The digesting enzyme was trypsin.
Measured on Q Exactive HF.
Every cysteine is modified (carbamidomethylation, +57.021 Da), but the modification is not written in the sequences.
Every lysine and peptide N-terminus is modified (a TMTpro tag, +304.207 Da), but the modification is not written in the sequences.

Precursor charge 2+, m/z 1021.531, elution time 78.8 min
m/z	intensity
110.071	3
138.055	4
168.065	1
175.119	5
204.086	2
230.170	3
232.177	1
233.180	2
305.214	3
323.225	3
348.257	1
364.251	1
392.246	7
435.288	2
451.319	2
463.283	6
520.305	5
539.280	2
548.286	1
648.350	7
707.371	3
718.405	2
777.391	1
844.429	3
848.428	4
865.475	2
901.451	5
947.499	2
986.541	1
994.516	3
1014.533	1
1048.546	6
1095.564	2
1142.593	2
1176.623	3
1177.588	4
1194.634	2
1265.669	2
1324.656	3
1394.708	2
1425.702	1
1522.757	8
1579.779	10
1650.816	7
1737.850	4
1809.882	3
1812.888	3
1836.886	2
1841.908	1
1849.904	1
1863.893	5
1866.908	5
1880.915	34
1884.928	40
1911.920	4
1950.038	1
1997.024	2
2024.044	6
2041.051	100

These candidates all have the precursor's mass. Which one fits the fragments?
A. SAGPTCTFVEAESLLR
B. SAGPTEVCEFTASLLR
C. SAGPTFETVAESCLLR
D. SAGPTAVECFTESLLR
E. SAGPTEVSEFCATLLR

Candidate C, SAGPTFETVAESCLLR. Number of matched b and y ions: 10 for A, 10 for B, 22 for C, 12 for D and 10 for E.

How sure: 0.99
Ions assigned:
175.119 → y1
305.214 → cleaved tag
364.251 → a1
392.246 → b1
435.288 → a2
463.283 → b2
520.305 → b3
648.350 → y5
718.405 → b5
777.391 → y6
848.428 → y7
865.475 → b6
947.499 → y8
994.516 → b7
1048.546 → y9
1095.564 → b8
1176.623 → b9-H2O
1177.588 → y10
1194.634 → b9
1265.669 → b10
1324.656 → y11
1394.708 → b11
1425.702 → y12
1522.757 → y13
1579.779 → y14
1650.816 → y15